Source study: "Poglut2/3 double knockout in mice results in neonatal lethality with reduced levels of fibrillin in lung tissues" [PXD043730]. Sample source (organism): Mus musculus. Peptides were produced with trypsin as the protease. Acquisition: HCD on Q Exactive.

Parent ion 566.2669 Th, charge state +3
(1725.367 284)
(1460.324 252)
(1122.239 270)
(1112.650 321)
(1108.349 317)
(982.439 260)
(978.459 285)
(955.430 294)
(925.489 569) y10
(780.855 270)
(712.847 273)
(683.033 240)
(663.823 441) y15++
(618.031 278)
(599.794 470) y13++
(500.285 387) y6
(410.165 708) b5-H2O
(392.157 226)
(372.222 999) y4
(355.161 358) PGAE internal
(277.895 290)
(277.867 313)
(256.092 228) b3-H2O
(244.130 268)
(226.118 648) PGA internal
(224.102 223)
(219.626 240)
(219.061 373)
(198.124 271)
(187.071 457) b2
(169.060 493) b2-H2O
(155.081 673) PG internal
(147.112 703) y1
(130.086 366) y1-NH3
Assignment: EGSPGAEGSPGRDGAPGAK
Certainty: 90%
Runners-up: nothing close
Mods: none | Elemental formula: C68H109N23O28 | Monoisotopic mass: 1695.7812 Da | Matched intensity: 57% | From protein: Collagen alpha-1(I) chain (Col1a1, P11087) | Residues: 1004-1022 | Taxon: Mus musculus | Observed mass: 1695.779 Da